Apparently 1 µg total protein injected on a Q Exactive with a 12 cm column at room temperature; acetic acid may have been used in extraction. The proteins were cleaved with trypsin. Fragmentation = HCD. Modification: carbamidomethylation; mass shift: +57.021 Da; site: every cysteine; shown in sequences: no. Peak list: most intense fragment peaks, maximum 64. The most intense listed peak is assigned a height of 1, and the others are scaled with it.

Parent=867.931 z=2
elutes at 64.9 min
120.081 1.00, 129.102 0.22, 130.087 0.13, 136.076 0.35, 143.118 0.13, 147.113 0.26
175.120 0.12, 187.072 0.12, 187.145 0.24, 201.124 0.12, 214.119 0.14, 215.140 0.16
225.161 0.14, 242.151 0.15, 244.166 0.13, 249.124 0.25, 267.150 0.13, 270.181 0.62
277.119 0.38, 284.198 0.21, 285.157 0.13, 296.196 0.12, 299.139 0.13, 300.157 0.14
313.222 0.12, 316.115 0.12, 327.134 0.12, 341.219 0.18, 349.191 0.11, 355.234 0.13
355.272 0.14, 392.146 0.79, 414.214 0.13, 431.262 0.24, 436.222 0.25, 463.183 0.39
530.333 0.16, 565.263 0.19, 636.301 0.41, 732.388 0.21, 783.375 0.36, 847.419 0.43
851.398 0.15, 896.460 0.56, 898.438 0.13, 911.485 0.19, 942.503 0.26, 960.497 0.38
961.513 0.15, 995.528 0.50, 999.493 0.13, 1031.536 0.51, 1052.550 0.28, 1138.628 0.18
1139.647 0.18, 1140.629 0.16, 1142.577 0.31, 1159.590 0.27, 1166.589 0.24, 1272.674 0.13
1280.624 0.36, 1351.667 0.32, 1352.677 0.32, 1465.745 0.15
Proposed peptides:
1) FEDALQALDSDVANVK	high
Modified residues: none; Monoisotopic mass: 1733.8472 Da; Intensity explained: 41%; Bonds covered: 11 of 15; Precursor neutral mass: 1733.847 Da; Stretches of unproven order: F1-E2, S10-D11, A13-V15
Assignments:
147.113	y1
431.262	y4
530.333	y5
732.388	y7
847.419	y8
960.497	y9
1031.536	y10
1159.590	y11
1272.674	y12
277.119	b2
392.146	b3
463.183	b4
129.102	y1-H2O
130.087	y1-NH3
1142.577	y11-NH3
249.124	a2
285.157	VAN internal
300.157	DAL internal
316.115	EDA internal
120.081	Imm-F
Probable co-eluting peptide: VGILANNGVLFAESAMK (2+, m/z 867.47): b3 270.181, y3 349.191, y4 436.222, y5 565.263, y6 636.301, y7 783.375, y8 896.460, y9 995.528, y10 1052.550, y11 1166.589, y12 1280.624, y13 1351.667